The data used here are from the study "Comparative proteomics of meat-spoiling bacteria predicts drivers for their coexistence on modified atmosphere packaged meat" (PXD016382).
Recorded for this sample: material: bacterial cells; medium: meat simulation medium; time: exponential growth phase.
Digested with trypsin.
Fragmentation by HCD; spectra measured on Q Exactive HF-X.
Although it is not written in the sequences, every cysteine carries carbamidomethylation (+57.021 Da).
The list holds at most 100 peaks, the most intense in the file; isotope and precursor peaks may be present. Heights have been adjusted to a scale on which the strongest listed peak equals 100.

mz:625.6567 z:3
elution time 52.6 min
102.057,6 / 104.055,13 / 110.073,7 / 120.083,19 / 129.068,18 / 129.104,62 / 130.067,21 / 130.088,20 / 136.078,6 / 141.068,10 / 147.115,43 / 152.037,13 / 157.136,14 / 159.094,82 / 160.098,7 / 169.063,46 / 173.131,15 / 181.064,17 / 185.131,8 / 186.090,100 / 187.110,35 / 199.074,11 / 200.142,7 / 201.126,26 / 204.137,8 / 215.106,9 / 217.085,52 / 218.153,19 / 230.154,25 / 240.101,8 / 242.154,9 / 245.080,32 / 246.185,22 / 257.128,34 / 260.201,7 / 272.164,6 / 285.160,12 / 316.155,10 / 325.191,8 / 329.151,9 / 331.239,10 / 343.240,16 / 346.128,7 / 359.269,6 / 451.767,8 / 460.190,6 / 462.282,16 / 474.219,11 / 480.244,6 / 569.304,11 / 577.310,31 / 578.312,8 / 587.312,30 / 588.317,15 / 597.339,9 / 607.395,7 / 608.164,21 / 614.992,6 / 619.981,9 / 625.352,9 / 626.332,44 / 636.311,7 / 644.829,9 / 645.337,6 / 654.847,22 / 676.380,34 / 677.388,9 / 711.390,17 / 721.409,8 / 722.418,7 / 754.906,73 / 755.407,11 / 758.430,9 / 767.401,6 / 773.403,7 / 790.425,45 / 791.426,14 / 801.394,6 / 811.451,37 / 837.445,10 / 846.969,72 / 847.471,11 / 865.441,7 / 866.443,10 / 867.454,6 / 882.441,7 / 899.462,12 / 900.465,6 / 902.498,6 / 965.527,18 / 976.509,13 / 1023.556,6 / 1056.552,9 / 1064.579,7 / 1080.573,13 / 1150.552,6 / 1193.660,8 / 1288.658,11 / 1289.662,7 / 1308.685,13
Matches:
1) DETKIPTNWNVDMLAK	high, 99%
Theoretical neutral mass: 1873.9244 Da
Source protein: RNA methyltransferase (rlmBB, A0A1D2LU52)
Residues: 55-70
Protein's organism: Brochothrix thermosphacta
Explained peaks:
159.094  imm W
129.104  y1-H2O
217.085  a2
790.425  y7
147.115  y1
676.380  y6
245.080  b2
577.310  y5
587.312  b5
201.126  y2-NH3
130.088  y1-NH3
218.153  y2
343.240  TKI internal
462.282  y4
588.317  b5 isotope
791.426  y7 isotope
104.055  imm M
976.509  y8
899.462  b8
569.304  b5-H2O
1288.658  y11
331.239  y3
329.151  NVD internal
619.981  parent-NH3 3+
677.388  y6 isotope
644.829  y11 2+
578.312  y5 isotope
346.128  b3
1289.662  y11 isotope
200.142  y2-H2O
773.403  y7-NH3
882.441  b8-NH3
636.311  y11-NH3 2+
160.098  imm W isotope
480.244  y8-NH3 2+
900.465  b8 isotope
102.057  imm E
767.401  b7-H2O
460.190  NVDM internal